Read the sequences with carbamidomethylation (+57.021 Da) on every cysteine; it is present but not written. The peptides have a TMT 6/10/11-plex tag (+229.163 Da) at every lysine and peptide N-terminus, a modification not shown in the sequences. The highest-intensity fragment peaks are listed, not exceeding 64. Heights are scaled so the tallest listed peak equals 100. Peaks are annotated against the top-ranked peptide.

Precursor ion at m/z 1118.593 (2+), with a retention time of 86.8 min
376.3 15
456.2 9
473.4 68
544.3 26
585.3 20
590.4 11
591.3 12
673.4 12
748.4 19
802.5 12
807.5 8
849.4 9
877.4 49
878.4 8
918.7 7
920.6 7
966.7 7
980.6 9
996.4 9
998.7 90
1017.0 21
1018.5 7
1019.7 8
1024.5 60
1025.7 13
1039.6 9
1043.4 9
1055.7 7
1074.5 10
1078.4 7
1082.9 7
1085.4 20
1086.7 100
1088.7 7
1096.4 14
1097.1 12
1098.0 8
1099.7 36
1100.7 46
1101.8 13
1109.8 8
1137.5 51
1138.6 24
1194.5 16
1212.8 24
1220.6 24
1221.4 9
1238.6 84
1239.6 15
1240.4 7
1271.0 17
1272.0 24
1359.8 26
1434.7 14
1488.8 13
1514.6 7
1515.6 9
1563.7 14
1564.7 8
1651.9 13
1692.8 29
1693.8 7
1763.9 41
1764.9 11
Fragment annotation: {"376.3": "y1 +K", "473.4": "y2 +P", "544.3": "y3 +A", "673.4": "y4 +E", "802.5": "y5 +E", "998.7": "y7 +PV", "1099.7": "y8 +T", "1212.8": "y9 +L", "1359.8": "y10 +F", "1488.8": "y11 +E", "1651.9": "y12 +Y", "456.2": "b2 +PE", "585.3": "b3 +E", "748.4": "b4 +Y", "877.4": "b5 +E", "1024.5": "b6 +F", "1137.5": "b7 +L", "1238.6": "b8 +T", "1434.7": "b10 +PV", "1563.7": "b11 +E", "1692.8": "b12 +E", "1763.9": "b13 +A", "980.6": "y7-H2O", "1220.6": "b8-H2O", "849.4": "a5", "996.4": "a6", "1109.8": "precursor-H2O++", "878.4": "b5 isotope", "1025.7": "b6 isotope", "1138.6": "b7 isotope", "1221.4": "b8-H2O isotope", "1239.6": "b8 isotope", "1564.7": "b11 isotope", "1693.8": "b12 isotope", "1764.9": "b13 isotope"}
Hits: {"PEEYEFLTPVEEAPK": 0.99}
Theoretical neutral mass: 2235.1717 Da | Cleavages seen: 12 of 14 | Organism: Homo sapiens | Stretches of unproven order: P1-E2, P9-V10

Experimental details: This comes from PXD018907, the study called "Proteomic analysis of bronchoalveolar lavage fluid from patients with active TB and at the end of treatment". Sample from Homo sapiens. The sample: material: bronchoalveolar lavage fluid supernatant; mixed groups: active TB pretreatment and end of treatment in one TMT set; extract: albumin and IgG depleted, C18 StageTip fractionated peptides; fraction: fraction 3. Proteins were proteolysed with trypsin. The mass spectrometer used was Orbitrap Fusion Lumos, with CID as the fragmentation method. The fragment scans are low resolution (about ±0.5 m/z).